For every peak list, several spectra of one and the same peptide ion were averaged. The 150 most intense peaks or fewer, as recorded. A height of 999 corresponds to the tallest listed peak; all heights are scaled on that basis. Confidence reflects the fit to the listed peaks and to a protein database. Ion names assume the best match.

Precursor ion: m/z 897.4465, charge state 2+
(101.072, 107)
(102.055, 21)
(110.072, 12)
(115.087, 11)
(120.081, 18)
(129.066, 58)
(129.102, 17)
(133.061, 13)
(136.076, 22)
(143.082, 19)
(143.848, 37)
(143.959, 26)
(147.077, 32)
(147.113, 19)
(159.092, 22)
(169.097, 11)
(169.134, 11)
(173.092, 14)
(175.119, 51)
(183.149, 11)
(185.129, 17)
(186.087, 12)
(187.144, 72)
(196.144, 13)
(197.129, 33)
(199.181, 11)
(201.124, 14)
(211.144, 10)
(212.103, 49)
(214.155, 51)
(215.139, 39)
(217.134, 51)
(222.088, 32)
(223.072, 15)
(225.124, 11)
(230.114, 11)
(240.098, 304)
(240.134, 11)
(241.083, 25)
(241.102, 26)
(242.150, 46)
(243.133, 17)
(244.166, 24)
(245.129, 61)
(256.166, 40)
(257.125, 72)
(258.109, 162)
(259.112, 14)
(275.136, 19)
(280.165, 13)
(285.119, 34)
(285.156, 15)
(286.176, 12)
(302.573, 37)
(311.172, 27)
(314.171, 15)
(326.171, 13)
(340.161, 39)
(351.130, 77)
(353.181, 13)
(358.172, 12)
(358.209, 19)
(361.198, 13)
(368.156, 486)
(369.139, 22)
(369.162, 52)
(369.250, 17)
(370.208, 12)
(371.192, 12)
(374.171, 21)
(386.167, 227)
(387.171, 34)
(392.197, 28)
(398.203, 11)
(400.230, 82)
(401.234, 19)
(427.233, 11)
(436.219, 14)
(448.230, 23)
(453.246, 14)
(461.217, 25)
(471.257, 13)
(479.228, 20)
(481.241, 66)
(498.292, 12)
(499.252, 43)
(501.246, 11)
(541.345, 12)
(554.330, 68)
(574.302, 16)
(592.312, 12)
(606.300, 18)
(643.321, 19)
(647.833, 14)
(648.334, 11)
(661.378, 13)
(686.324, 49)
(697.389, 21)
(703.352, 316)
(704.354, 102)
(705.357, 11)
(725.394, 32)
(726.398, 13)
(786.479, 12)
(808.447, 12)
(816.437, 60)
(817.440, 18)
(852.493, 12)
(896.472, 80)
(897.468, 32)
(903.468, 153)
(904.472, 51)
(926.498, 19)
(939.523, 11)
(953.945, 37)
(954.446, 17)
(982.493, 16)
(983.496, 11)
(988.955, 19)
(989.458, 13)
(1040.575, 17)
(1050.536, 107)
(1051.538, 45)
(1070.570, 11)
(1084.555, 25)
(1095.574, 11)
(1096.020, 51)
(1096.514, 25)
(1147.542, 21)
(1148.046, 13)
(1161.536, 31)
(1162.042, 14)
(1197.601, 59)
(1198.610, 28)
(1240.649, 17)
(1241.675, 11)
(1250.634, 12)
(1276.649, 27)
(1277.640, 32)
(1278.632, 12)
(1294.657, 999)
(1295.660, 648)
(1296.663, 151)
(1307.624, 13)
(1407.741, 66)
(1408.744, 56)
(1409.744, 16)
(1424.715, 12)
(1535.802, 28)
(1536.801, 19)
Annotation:
m/z 175.119: y1
m/z 361.198: y2
m/z 448.230: y3
m/z 606.300: y5
m/z 703.352: y6
m/z 816.437: y7
m/z 903.468: y8
m/z 1050.536: y9
m/z 258.109: b2
m/z 386.167: b3
m/z 499.252: b4
m/z 686.324: y6-NH3
m/z 1277.640: y11-H2O
m/z 240.098: b2-H2O
m/z 241.083: b2-NH3
m/z 368.156: b3-H2O
m/z 369.139: b3-NH3
m/z 481.241: b4-H2O
m/z 102.055: a1
m/z 230.114: a2
m/z 358.172: a3
m/z 471.257: a4
m/z 183.149: int(LP-CO)
m/z 201.124: int(SL)
m/z 211.144: int(LP)
m/z 214.155: int(QL-CO)
m/z 242.150: int(QL)
m/z 257.125: int(QQ)
m/z 370.208: int(QQL)
m/z 101.072: Imm-Q
m/z 120.081: Imm-F
m/z 159.092: Imm-W
m/z 241.102: b2-H2O M+1
m/z 259.112: b2 M+1
m/z 369.162: b3-H2O M+1
m/z 387.171: b3 M+1
m/z 704.354: y6 M+1
m/z 705.357: y6 M+2
m/z 817.440: y7 M+1
m/z 904.472: y8 M+1
m/z 1051.538: y9 M+1
m/z 1278.632: y11-H2O M+1
Best candidate: EQQLPF[Deamidated]FSLPGTSWR
Confidence: almost certain
Other possibilities: nothing close
Calculated mass: 1792.8784 Da | Explained intensity: 40%

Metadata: The biological source of the sample is Escherichia coli. Fragmentation type: HCD.